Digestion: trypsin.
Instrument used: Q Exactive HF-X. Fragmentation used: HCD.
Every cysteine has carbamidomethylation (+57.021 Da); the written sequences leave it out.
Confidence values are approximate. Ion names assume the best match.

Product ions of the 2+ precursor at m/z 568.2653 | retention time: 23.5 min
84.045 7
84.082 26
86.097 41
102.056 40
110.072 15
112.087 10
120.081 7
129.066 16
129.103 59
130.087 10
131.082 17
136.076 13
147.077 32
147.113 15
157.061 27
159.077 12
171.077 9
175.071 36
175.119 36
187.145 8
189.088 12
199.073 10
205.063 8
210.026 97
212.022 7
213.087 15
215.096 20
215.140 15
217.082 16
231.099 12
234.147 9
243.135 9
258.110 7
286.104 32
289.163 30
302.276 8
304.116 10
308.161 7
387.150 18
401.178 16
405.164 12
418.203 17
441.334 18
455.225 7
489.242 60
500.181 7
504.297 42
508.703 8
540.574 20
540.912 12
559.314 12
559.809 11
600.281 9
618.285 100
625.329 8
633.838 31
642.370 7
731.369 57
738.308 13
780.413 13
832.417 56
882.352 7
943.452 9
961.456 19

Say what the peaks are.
{"175.119": "y1+ +R", "289.163": "y2+ +N", "418.203": "y3+ +E", "489.242": "y4+ +A", "618.285": "y5+ +E", "731.369": "y6+ +L", "832.417": "y7+ +T", "961.456": "y8+ +E", "175.071": "b2+ +SS", "304.116": "b3+ +E", "405.164": "b4+ +T", "401.178": "y3-NH3+", "943.452": "y8-H2O+", "157.061": "b2-H2O+", "286.104": "b3-H2O+", "387.150": "b4-H2O+", "147.077": "a2+", "187.145": "int. TL-CO", "189.088": "int. SE-CO", "199.073": "int. SE-H2O", "213.087": "int. ET-H2O", "215.140": "int. TL", "217.082": "int. SE", "231.099": "int. ET", "243.135": "int. LE", "84.045": "immonium E-H2O", "86.097": "immonium L/I", "102.056": "immonium E", "112.087": "immonium R-NH3"}

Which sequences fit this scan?
SSETLEAENR
How sure: 99%

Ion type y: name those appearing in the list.
y1, y2, y3, y4, y5, y6, y7 and y8.